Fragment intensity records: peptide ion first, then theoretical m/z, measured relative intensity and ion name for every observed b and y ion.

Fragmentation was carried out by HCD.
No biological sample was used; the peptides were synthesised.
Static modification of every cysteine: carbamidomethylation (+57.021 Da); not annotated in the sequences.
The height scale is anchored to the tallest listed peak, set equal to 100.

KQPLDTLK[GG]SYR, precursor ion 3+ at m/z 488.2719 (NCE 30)
175.119 13 y1+
257.161 15 b2+
334.180 17 y4++
338.182 15 y2+
342.190 2 b6++
354.214 3 b3+
390.722 11 y5++
425.214 82 y3+
441.246 5 y6++
467.298 5 b4+
498.759 3 y7++
555.301 3 y8++
563.317 3 b9++
582.325 23 b5+
603.828 35 y9++
667.352 100 y4+
683.372 24 b6+
780.436 17 y5+
796.456 11 b7+
881.484 10 y6+
996.511 18 y7+
1109.595 5 y8+

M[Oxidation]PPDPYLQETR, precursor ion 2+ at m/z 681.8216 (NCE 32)
175.119 2 y1+
245.095 10 b2+
276.167 14 y2+
342.148 3 b3+
405.209 4 y3+
453.738 28 y7++
457.175 9 b4+
511.251 3 y8++
533.268 9 y4+
559.777 12 y9++
608.304 45 y10++
646.352 10 y5+
809.415 6 y6+
906.468 100 y7+
1021.495 13 y8+
1118.548 61 y9+
1215.600 6 y10+

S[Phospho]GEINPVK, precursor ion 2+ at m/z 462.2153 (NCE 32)
147.113 50 y1+
225.027 5 b2+
229.142 2 y4++
246.181 10 y2+
343.234 100 y3+
354.070 15 b3+
457.277 49 y4+
570.361 99 y5+
699.404 16 y6+
756.425 31 y7+

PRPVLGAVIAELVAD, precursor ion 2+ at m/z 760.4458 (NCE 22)
205.082 4 y2+
254.161 4 b2+
304.150 7 y3+
417.234 2 y4+
452.292 4 b9++
487.811 9 b10++
552.332 80 b11++
563.366 4 b5+
608.874 100 b12++
658.408 62 b13++
691.425 2 b7+
693.927 24 b14++
790.493 9 b8+
903.577 7 b9+
974.615 4 b10+
1103.657 13 b11+
1216.741 11 b12+
1315.810 2 b13+

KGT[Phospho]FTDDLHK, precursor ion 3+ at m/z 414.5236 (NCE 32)
142.589 2 y2++
147.113 44 y1+
186.124 100 b2+
199.132 19 y3++
256.645 18 y4++
284.172 77 y2+
314.158 9 y5++
364.682 4 y6++
367.138 7 b3+
397.256 40 y3+
512.283 48 y4+
514.206 3 b4+
627.310 64 y5+
728.357 18 y6+
730.281 5 b6+

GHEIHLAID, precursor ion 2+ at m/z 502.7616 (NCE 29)
134.045 4 y1+
195.088 19 b2+
247.129 21 y2+
287.640 22 b5++
318.166 3 y3+
324.130 7 b3+
344.182 57 b6++
379.701 100 b7++
436.243 12 b8++
437.214 6 b4+
474.251 3 y8++
568.309 2 y5+
574.273 32 b5+
687.357 13 b6+
758.394 28 b7+
810.436 5 y7+
871.478 2 b8+

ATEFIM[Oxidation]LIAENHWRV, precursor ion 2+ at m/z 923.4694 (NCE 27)
274.187 10 y2+
302.135 20 b3+
449.203 35 b4+
460.267 30 y3+
562.287 10 b5+
597.326 15 y4+
642.830 10 y10++
699.372 15 y11++
709.323 15 b6+
711.369 25 y5+
772.906 30 y12++
822.407 30 b7+
837.427 15 y13++
840.411 30 y6+
864.930 20 b14++
887.951 15 y14++
911.448 100 y7+
935.491 15 b8+
1024.532 55 y8+
1137.616 40 y9+
1284.652 40 y10+

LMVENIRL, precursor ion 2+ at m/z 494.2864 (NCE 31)
132.102 2 y1+
245.132 19 b2+
288.203 3 y2+
344.200 1 b3+
401.287 2 y3+
515.330 15 y4+
644.373 41 y5+
743.441 100 y6+
874.482 28 y7+

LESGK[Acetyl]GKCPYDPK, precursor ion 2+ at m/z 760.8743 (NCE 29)
147.113 5 y1+
243.134 7 b2+
244.166 100 y2+
359.193 3 y3+
557.293 4 b5+
596.295 3 y10++
619.309 8 y5+
639.811 22 y11++
704.332 6 y12++
742.409 8 b7+
779.339 4 y6+
902.440 13 b8+
907.434 2 y7+
964.456 12 y8+
1162.556 3 b10+
1191.583 1 y10+
1277.583 64 b11+

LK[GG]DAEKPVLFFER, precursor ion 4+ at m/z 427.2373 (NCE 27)
175.119 14 y1+
178.618 1 b2++
226.119 8 y3++
267.148 4 b6+++
299.653 12 y4++
304.162 26 y2+
356.229 7 b2+
448.745 4 b7++
451.230 100 y3+
454.255 4 y7++
471.256 4 b3+
498.280 43 b8++
518.303 2 y8++
531.619 2 y12+++
542.293 2 b4+
554.822 26 b9++
582.824 2 y9++
598.298 66 y4+
628.356 3 b10++
671.336 12 b5+
675.856 8 y11++
711.382 5 y5+
799.431 8 b6+
810.451 1 y6+
907.504 9 y7+
995.552 5 b8+

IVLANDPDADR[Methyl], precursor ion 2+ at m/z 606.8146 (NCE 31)
189.135 10 y1+
213.160 63 b2+
294.143 4 y5++
304.162 1 y2+
326.244 16 b3+
375.199 14 y3+
397.281 3 b4+
444.196 2 y8++
490.226 2 y4+
500.738 4 y9++
550.273 1 y10++
587.278 100 y5+
702.305 17 y6+
816.348 41 y7+
887.385 53 y8+
1000.469 64 y9+
1099.538 4 y10+

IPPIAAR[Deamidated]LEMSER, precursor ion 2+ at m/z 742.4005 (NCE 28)
175.119 1 y1+
211.144 18 b2+
308.197 5 b3+
421.281 3 b4+
492.318 3 b5+
522.234 1 y4+
637.332 8 y11++
651.277 3 y5+
655.345 1 b12++
685.858 100 y12++
764.361 7 y6+
921.446 1 y7+
992.483 6 y8+
1063.520 10 y9+
1176.604 13 y10+
1273.657 45 y11+

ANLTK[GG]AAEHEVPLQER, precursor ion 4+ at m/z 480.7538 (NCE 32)
175.119 22 y1+
186.087 42 b2+
299.171 10 b3+
304.162 29 y2+
321.682 19 y5++
400.219 5 b4+
432.220 100 y3+
504.267 8 y8++
525.770 8 b9++
545.304 28 y4+
590.291 26 b10++
604.307 9 y10++
639.826 28 y11++
642.357 78 y5+
688.352 4 b12++
741.425 16 y6+
760.894 7 y12++
811.418 10 y13++
870.468 16 y7+
1007.527 5 y8+